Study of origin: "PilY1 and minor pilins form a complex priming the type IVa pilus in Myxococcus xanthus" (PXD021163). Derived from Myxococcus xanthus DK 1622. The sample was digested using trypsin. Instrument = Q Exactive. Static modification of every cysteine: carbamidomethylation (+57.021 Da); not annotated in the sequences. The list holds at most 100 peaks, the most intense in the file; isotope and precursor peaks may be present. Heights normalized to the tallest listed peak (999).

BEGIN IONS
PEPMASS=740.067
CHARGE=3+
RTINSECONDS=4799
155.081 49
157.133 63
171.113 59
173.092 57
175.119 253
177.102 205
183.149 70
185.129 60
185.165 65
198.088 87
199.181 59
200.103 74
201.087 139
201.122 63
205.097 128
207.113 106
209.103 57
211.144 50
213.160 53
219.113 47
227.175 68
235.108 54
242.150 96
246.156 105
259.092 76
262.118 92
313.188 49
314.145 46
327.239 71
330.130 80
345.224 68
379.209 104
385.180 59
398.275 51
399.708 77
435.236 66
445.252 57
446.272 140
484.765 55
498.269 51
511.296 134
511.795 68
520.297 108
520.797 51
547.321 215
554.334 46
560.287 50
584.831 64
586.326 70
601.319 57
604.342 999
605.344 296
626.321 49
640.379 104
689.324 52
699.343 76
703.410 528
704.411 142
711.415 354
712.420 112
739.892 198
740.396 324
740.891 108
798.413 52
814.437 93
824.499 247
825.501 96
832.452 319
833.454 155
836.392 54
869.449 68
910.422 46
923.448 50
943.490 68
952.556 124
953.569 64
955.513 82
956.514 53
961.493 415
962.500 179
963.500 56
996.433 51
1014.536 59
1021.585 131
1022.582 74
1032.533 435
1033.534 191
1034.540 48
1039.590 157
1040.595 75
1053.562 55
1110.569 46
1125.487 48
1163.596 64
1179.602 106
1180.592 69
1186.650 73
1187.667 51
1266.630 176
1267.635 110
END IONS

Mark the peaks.
y1 (175.119), y2 (246.156), y3 (345.224), y4 (446.272), y5 (547.321), y6 (604.342), y7 (703.410), y8 (832.452), y9 (961.493), y10 (1032.533), y11 (1179.602), y12 (1266.630), b3 (327.239), b4 (398.275), b8 (640.379), b9 (711.415), b10 (824.499), b11 (952.556), b12 (1039.590), b12++ (520.297), b13 (1186.650), y6-H2O (586.326), y8-H2O (814.437), y9-H2O (943.490), b2-NH3 (211.144), b12-H2O (1021.585), b12-H2O++ (511.296), b13-H2O++ (584.831), int. AL-CO (157.133), int. VA (171.113), int. AE-CO (173.092), int. AL (185.129), int. GAA (200.103), int. AE (201.087), int. TV (201.122), int. SF-CO (207.113), int. FA (219.113), int. SF (235.108), int. LQ (242.150), int. EE (259.092), int. ALQ (313.188), int. AEE (330.130), b12-H2O++ M+1 (511.795), b12++ M+1 (520.797), y6 M+1 (605.344), y7 M+1 (704.411), b9 M+1 (712.420), b10 M+1 (825.501), y8 M+1 (833.454), y9 M+1 (962.500), y9 M+2 (963.500), b12-H2O M+1 (1022.582), y10 M+1 (1033.534), y10 M+2 (1034.540), b12 M+1 (1040.595), y12 M+1 (1267.635)

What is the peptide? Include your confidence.
KVVAGGGAALQSFAEEVGTTVAR (near certain)